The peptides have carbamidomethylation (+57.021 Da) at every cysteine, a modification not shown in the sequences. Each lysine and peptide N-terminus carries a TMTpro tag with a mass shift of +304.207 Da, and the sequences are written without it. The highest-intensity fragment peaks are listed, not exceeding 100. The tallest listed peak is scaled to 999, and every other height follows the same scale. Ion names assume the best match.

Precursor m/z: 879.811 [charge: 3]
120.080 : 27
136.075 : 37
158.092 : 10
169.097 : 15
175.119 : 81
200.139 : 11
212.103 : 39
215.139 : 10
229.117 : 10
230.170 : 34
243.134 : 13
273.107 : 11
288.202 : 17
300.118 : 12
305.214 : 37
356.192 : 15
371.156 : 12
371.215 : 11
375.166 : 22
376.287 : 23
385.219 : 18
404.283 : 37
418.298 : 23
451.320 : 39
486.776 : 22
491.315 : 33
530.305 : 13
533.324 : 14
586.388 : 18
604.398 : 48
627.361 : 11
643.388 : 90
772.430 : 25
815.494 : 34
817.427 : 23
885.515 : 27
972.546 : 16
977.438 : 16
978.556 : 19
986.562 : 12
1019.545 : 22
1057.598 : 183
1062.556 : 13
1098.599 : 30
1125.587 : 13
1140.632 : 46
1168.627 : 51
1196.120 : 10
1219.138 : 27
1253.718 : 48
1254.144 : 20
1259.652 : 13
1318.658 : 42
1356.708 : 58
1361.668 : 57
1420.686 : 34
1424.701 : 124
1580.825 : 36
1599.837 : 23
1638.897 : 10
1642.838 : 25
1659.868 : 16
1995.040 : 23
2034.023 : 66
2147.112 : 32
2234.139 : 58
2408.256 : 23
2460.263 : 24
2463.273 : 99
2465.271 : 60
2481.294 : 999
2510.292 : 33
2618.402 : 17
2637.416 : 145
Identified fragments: -
Proposed peptides: unassigned

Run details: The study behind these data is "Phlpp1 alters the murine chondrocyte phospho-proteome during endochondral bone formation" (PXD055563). Sample source (organism): Mus musculus. The sample: material: chondrocytes; extract: total protein (unenriched); fraction: 07. Proteolysis was carried out with trypsin. Run on Orbitrap Fusion Lumos.